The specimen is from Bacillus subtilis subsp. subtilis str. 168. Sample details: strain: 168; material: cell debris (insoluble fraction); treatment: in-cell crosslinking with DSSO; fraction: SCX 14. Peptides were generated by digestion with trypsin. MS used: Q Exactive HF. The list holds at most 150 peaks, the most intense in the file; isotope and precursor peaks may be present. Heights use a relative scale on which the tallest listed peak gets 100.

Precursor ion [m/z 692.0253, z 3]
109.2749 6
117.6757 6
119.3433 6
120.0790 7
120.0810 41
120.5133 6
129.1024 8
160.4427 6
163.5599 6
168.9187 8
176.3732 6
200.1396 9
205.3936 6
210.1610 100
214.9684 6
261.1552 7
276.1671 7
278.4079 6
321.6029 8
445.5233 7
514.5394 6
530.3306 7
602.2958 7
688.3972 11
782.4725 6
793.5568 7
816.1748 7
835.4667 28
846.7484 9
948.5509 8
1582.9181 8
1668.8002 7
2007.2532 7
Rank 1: GAFSSSGQYQIIFGTGLVNK 90%
Modifications: none; Calculated monoisotopic mass: 2073.0531 Da; Intensity explained: 29%; Backbone bonds with an ion: 5 of 19; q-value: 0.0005; Protein: PTS system sucrose-specific EIIBC component (sacP, P05306); Order not fixed by the main ion series: G1-I11, G14-T15, G16-V18, N19-K20
Ions assigned: 120.0810 = imm(F), 129.1024 = y1-H2O, 261.1552 = y2, 530.3306 = y5, 688.3972 = y7, 835.4667 = y8, 948.5509 = y9